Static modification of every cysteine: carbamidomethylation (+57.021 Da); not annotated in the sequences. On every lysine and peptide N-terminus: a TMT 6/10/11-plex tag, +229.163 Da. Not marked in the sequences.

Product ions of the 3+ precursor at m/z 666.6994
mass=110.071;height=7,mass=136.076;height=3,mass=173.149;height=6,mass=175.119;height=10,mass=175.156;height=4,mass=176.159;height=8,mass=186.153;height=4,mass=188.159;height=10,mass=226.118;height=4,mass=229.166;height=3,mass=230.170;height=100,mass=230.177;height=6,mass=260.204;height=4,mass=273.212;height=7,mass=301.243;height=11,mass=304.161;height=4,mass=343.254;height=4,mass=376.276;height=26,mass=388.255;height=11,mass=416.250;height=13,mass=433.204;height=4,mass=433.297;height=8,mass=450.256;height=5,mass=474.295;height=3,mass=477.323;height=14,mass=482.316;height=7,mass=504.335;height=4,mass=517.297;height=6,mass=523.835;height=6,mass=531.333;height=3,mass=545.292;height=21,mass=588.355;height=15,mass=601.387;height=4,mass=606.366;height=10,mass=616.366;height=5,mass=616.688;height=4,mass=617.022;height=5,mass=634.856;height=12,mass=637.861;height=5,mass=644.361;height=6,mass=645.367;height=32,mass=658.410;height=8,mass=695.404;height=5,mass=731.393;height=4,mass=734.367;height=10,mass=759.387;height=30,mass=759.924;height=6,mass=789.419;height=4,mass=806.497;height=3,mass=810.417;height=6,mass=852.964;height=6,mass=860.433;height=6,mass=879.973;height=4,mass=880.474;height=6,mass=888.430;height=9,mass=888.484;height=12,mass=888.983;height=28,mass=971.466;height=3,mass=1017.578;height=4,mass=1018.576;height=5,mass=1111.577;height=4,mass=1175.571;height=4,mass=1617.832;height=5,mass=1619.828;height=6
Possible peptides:
#1 WEVDEM(ox)KETK	very strong
Modifications: oxidation on M6 | Calculated mass: 1997.0748 Da | Mass error: +0.8 ppm | Matched intensity: 53%
Interpreted peaks: whole tag (230.170), prec-CH4SO^3 (645.367), b4 (759.387), y1 (376.276), b2 (545.292), y3-H2O (588.355), y2 (477.323), b1 (416.250), a1 (388.255), y3 (606.366), b5 (888.430), y4^2 (482.316), a5 (860.433), b3 (644.361), a2 (517.297), a3 (616.366), a4 (731.393), b6-CH4SO (971.466)

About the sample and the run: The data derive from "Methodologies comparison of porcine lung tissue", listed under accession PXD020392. The specimen is from Sus scrofa domesticus. Sample conditions: material: lung tissue; tmt mix: control and hydrogen sulfide inhalation lung samples; fraction: fraction 4. Protease used: trypsin. The instrument in this experiment was Orbitrap Fusion Lumos; ions were fragmented by HCD.